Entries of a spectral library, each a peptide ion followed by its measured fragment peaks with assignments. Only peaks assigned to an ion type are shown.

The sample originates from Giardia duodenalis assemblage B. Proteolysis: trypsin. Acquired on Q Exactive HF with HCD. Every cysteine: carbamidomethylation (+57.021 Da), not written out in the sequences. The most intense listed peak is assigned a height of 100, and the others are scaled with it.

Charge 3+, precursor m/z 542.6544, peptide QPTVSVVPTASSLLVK
129.102 [100] <y1-H2O>
130.086 [28] <y1-NH3>
147.112 [49] <y1>
209.092 [23] <b2-NH3>
226.119 [21] <b2>
246.181 [20] <y2>
270.145 [23] <internal-PTA>
310.140 [15] <b3-NH3>
409.208 [38] <b4-NH3>
458.278 [48] <y9 2+>
495.256 [30] <b5-H2O>
496.246 [16] <b5-NH3>
594.325 [92] <b6-H2O>
612.332 [39] <b6>
646.411 [26] <y6>
693.391 [41] <b7-H2O>
711.404 [17] <b7>
717.453 [49] <y7>
818.496 [52] <y8>
897.542 [53] <y9-H2O>
898.534 [16] <y9-NH3>
915.553 [72] <y9>
Match probability: 0.99